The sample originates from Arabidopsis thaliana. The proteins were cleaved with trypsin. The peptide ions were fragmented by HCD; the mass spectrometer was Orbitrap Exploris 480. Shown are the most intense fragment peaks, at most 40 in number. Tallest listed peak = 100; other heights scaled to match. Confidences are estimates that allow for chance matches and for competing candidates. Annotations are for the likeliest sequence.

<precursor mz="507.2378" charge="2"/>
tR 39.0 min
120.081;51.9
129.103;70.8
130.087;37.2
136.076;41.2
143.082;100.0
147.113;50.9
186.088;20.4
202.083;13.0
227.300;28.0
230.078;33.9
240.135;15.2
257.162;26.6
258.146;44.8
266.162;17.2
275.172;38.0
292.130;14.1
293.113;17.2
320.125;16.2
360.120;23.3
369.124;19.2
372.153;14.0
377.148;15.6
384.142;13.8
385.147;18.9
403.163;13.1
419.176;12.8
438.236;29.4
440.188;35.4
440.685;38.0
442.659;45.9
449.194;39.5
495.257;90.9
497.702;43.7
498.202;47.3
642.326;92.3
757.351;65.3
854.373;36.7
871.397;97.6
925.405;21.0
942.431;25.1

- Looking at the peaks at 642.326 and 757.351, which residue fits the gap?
  Measured gap 115.025 versus residue mass 115.027: a match to aspartate (D).

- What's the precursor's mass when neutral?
  1012.461 Da, found by subtracting 1.00728 from the m/z and multiplying the difference by 2.

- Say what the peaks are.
  143.082 is b2 | 871.397 is y7 | 642.326 is y5 | 495.257 is y4 | 129.103 is y1-H2O | 757.351 is y6 | 120.081 is F immonium | 147.113 is y1 | 258.146 is y2-NH3 | 136.076 is Y immonium | 275.172 is y2 | 130.087 is y1-NH3 | 854.373 is y7-NH3 | 230.078 is int(ND) | 438.236 is y3 | 257.162 is y2-H2O | 942.431 is y8 | 925.405 is y8-NH3 | 186.088 is int(AN) | 320.125 is int(DFG) | 377.148 is int(NDF) | 292.130 is int(YQ) | 372.153 is b4 | 202.083 is int(ND-CO)

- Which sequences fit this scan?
  - AANDFGYQK	99%